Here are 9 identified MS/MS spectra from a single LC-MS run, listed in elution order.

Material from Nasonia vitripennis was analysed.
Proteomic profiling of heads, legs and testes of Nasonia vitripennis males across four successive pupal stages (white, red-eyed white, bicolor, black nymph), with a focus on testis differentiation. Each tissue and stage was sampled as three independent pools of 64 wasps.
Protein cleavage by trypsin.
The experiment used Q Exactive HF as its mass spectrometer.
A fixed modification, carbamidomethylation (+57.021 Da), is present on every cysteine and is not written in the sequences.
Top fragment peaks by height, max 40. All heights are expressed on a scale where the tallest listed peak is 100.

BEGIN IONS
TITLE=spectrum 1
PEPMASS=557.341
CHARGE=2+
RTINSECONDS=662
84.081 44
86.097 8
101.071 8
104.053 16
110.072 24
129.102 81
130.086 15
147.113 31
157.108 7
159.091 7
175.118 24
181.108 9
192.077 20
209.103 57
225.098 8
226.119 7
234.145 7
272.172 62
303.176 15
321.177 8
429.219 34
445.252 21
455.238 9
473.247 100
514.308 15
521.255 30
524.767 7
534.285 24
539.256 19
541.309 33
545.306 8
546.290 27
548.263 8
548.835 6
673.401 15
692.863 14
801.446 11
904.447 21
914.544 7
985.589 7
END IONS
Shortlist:
- KAIQKLEQR (90%)
Formula: C48H88N16O14
Measured neutral mass: 1112.667 Da
Peak assignments:
175.118	y1
303.176	y2
545.306	y4
673.401	y5
801.446	y6
914.544	y7
985.589	y8
157.108	y1-18
548.835	precursor-17(2+)
84.081	imm(K-17)
86.097	imm(L/I)
101.071	imm(Q)

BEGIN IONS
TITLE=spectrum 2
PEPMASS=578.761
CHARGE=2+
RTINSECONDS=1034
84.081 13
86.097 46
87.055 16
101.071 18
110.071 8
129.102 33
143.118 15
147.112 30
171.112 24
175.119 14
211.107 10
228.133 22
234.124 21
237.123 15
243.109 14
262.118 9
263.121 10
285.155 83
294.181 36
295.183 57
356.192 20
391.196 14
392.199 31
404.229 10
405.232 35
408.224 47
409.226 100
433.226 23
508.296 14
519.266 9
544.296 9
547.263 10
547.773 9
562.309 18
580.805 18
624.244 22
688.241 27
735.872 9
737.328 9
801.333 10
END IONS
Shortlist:
- INQISCM[Oxidation]M[Oxidation]K (99%)
Formula: C45H81N13O16S3
Measured neutral mass: 1155.507 Da
Peak assignments:
147.112	y1
688.241	y5
801.333	y6
228.133	b2
356.192	b3
129.102	y1-18
624.244	y5-64
737.328	y6-64
211.107	b2-17
84.081	imm(K-17)
86.097	imm(L/I)
87.055	imm(N)
101.071	imm(Q)

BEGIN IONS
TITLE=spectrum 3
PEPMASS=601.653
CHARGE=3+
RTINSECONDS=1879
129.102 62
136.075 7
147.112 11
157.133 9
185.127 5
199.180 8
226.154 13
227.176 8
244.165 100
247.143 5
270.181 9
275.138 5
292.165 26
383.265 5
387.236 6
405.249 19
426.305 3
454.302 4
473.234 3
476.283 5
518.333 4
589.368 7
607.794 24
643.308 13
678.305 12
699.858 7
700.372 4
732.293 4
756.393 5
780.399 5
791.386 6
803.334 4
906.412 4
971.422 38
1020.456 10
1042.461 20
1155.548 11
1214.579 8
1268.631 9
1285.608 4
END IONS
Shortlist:
- YKIIAPAACDKVGGDPK (90%)
Formula: C80H131N21O24S
Measured neutral mass: 1801.937 Da
Peak assignments:
147.112	y1
244.165	y2
473.234	y5
1214.579	y12
607.794	y12(2+)
1285.608	y13
643.308	y13(2+)
699.858	y14(2+)
756.393	y15(2+)
292.165	b2
405.249	b3
518.333	b4
589.368	b5
780.399	b15(2+)
129.102	y1-18
226.154	y2-18
275.138	b2-17
387.236	b3-18
157.133	int. IA-28
185.127	int. IA
199.180	int. II-28
227.176	int. II
426.305	int. KIIA
136.075	imm(Y)

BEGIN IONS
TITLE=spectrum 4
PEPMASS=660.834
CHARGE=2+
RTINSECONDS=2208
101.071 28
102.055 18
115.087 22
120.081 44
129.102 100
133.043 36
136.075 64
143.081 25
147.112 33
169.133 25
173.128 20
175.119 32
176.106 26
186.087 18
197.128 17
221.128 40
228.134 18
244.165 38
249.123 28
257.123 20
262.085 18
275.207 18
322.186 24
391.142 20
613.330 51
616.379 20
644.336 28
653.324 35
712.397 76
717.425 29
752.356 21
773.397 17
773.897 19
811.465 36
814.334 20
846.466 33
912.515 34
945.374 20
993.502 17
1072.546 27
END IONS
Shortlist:
- FTCTVVGNPTPK (99%)
Formula: C58H93N15O18S
Measured neutral mass: 1319.653 Da
Peak assignments:
147.112	y1
244.165	y2
613.330	y6
712.397	y7
811.465	y8
912.515	y9
1072.546	y10
249.123	b2
129.102	y1-18
391.142	b3-18
221.128	a2
120.081	imm(F)
133.043	imm(C(cam))

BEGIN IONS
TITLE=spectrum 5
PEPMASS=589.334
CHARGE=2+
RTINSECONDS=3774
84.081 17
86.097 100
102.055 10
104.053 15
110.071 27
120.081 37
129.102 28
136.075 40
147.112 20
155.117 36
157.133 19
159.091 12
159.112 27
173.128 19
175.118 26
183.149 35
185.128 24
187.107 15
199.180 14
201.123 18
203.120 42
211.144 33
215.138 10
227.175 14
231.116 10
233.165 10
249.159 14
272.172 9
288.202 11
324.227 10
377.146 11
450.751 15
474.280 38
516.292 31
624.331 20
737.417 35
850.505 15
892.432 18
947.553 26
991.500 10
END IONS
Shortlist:
- VMPLIVQYSK (90%)
- MVPLITQFTK (5%)
More than one sequence is compatible with the scan.
Formula: C55H92N12O14S
Measured neutral mass: 1176.653 Da
Peak assignments for the first candidate:
147.112	y1
624.331	y5
737.417	y6
850.505	y7
947.553	y8
474.280	y8(2+)
231.116	b2
129.102	y1-18
203.120	a2
324.227	int. PLI
84.081	imm(K-17)
86.097	imm(L/I)
104.053	imm(M)
136.075	imm(Y)

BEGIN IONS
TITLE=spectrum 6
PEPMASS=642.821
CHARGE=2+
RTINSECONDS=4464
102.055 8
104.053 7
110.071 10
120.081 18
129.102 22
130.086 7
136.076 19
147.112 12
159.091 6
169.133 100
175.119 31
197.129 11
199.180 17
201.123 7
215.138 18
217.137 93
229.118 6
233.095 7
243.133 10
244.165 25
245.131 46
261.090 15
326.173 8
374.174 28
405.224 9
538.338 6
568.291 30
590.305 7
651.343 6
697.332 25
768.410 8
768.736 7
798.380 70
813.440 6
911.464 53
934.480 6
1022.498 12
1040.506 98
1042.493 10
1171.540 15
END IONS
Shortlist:
- LMELTEYMVR (99%)
Formula: C56H93N13O17S2
Measured neutral mass: 1283.627 Da
Peak assignments:
175.119	y1
405.224	y3
568.291	y4
697.332	y5
798.380	y6
911.464	y7
1040.506	y8
1171.540	y9
245.131	b2
374.174	b3
1022.498	y8-18
217.137	a2
197.129	int. LT-18
215.138	int. LT
233.095	int. ME-28
243.133	int. EL
261.090	int. ME
102.055	imm(E)
104.053	imm(M)
136.076	imm(Y)

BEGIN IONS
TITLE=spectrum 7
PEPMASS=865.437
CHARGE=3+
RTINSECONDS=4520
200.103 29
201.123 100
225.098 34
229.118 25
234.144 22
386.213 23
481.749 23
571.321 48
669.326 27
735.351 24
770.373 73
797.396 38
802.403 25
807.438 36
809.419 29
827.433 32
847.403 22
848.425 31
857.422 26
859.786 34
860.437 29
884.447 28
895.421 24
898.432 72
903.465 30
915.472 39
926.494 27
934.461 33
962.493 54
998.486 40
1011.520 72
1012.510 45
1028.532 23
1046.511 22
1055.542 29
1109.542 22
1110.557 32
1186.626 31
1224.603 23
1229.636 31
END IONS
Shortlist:
- IHFQTTVVENNSNVITGAYMDLK (90%)
Formula: C114H180N30O37S
Measured neutral mass: 2593.289 Da
Peak assignments:
669.326	y5
797.396	y7
898.432	y8
1011.520	y9
770.373	y14(2+)
884.447	y16(2+)
827.433	b7
926.494	b8
1055.542	b9
1110.557	b20(2+)
1224.603	b22(2+)
809.419	b7-18

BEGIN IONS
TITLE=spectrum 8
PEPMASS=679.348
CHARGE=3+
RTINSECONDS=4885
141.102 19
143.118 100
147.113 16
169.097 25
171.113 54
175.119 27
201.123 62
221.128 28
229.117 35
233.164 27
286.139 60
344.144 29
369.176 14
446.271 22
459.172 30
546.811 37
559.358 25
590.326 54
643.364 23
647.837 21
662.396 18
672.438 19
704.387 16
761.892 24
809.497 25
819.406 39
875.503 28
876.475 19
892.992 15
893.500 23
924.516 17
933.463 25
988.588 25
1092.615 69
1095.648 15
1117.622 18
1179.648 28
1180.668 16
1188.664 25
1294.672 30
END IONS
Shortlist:
- AVDLDDLDSPADHLLTGLR (99%)
Formula: C87H142N24O32
Measured neutral mass: 2035.022 Da
Peak assignments:
175.119	y1
446.271	y4
559.358	y5
672.438	y6
809.497	y7
924.516	y8
1092.615	y10
546.811	y10(2+)
1179.648	y11
590.326	y11(2+)
1294.672	y12
647.837	y12(2+)
704.387	y13(2+)
761.892	y14(2+)
819.406	y15(2+)
933.463	y17(2+)
171.113	b2
286.139	b3
143.118	a2
141.102	int. PA-28
169.097	int. PA
201.123	int. DL-28
229.117	int. DL
344.144	int. DLD
459.172	int. DLDD

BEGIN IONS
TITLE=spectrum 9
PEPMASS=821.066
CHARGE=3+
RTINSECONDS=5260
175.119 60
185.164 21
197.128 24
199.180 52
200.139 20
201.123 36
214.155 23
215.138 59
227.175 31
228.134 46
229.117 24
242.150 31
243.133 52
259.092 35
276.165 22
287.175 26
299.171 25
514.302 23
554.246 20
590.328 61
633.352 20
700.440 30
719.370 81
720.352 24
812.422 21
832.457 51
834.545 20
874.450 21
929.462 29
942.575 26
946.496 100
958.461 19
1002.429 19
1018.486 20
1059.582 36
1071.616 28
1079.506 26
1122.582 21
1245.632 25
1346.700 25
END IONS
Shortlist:
- EEWNSGVEALTDALNLESQVTR (99%)
Formula: C104H165N29O40
Measured neutral mass: 2460.176 Da
Peak assignments:
175.119	y1
276.165	y2
590.328	y5
719.370	y6
832.457	y7
946.496	y8
1059.582	y9
1245.632	y11
1346.700	y12
259.092	b2
1002.429	b9
929.462	y8-17
197.128	int. LT-18
200.139	int. LN-28
201.123	int. VT
215.138	int. LT
228.134	int. LN
229.117	int. VE
243.133	int. LE
299.171	int. ALN